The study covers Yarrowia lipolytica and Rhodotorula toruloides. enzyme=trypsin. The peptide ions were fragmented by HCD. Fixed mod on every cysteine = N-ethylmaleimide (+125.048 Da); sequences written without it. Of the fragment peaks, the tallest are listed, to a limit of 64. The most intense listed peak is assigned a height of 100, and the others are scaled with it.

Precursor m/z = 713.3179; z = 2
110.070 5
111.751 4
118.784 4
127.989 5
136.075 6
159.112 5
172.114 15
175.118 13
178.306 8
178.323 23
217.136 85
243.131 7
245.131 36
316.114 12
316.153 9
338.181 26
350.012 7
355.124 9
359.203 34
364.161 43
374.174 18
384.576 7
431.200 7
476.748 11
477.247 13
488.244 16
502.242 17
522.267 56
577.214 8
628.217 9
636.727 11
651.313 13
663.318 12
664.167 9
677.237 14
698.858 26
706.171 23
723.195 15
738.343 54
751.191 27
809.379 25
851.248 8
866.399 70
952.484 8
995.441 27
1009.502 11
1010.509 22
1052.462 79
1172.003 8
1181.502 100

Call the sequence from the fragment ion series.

The 2+ precursor ion, m/z 713.3179, has neutral mass 1424.621 Da.

Take water plus a proton (19.018) as the start and read the y series from the C-terminus:
y1 175.118: +156.100 = R
y3 359.203: +184.085 = a mass that would fit P + S
y4 488.244: +129.041 = E
y5 651.313: +163.069 = Y
y6 738.343: +87.030 = S
y7 809.379: +71.036 = A
y8 866.399: +57.020 = G
y9 995.441: +129.042 = E
y10 1052.462: +57.021 = G
y11 1181.502: +129.040 = E
From the last y ion to the whole peptide (MH+): 244.13 = a mass that would fit F + P, or L/I + M

Reading the b ions from the N-terminus, with a proton (1.007) as the start:
b2 245.131: +244.124 = a mass that would fit F + P, or L/I + M
b3 374.174: +129.043 = E
b4 431.200: +57.026 = G

From these steps alone: [244.124]EGEGASYE[184.085]R.

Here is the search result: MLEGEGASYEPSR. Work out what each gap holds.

244.124 = ML (calculated 244.125)
184.085 = PS (calculated 184.085)
Whole peptide: calculated 1424.624 Da, measured 1424.621.

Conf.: almost certain, 99%
Fragment annotation:
imm. Y: 136.075
y1: 175.118
a2: 217.136
int. LE: 243.131
b2: 245.131
int. EGE: 316.114
y3: 359.203
b3: 374.174
b4: 431.200
y4: 488.244
y5: 651.313
y6: 738.343
y7: 809.379
y8: 866.399
y9: 995.441
y10: 1052.462
y11: 1181.502